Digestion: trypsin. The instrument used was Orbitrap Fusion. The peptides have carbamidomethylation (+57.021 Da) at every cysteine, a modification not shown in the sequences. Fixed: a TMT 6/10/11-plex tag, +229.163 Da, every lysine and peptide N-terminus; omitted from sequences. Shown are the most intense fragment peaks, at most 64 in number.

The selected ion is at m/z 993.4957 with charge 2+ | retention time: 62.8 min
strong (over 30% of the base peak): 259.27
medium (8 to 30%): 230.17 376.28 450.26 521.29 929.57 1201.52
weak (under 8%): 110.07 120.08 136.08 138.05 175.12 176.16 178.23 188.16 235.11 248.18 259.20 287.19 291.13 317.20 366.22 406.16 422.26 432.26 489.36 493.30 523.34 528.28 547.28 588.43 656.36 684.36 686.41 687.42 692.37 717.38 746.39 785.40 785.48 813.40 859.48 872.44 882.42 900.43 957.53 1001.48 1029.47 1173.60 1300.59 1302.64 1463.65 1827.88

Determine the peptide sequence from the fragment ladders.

The precursor's neutral mass is 1984.977 Da, given m/z 993.4957 and charge 2+.

Here is the y series, read from the C-terminus and starting from water plus a proton (19.018):
y1 376.28: +357.26 = K(+229.16)
y2 523.34: +147.06 = F
y3 686.41: +163.07 = Y
y4 785.48: +99.07 = V
y6 957.53: +172.05 = possibly D + G (order not shown)
y8 1173.60: +216.07 = possibly D + T, or E + S (order not shown)
y9 1302.64: +129.04 = E
Step from the final y ion to the whole peptide (MH+): 683.34 = a stretch that the mass alone does not identify

The b ions, taken from the N-terminus, build up from a proton (1.007):
b1 287.19: +286.18 = G with the terminal +229.16
b2 450.26: +163.07 = Y
b3 521.29: +71.03 = A
b4 684.36: +163.07 = Y
b5 813.40: +129.04 = E
b6 900.43: +87.03 = S
b7 1029.47: +129.04 = E
b9 1201.52: +172.05 = possibly D + G (order not shown)
b10 1300.59: +99.07 = V
b11 1463.65: +163.06 = Y
Difference between MH+ less water and the last b ion: 504.32 = possibly F + K(+229.16) (order not shown)

That gives GYAYESE[172.05 Da]VYFK; these steps do not settle the rest.

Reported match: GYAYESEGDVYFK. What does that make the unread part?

- GD: calculated 172.048, observed 172.05
Whole peptide: calculated 1984.982 Da, measured 1984.977.

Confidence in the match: 0.99
Fragment ions:
F immonium: 120.08
Y immonium: 136.08
whole tag: 230.17
int. YA: 235.11
a1: 259.20
b1: 287.19
y1: 376.28
a2: 422.26
b2: 450.26
a3: 493.30
b3: 521.29
y2: 523.34
a4: 656.36
b4: 684.36
y3: 686.41
a5: 785.40
y4: 785.48
b5: 813.40
a6: 872.44
b6-H2O: 882.42
b6: 900.43
y6: 957.53
a7: 1001.48
b7: 1029.47
y8: 1173.60
b9: 1201.52
b10: 1300.59
y9: 1302.64
b11: 1463.65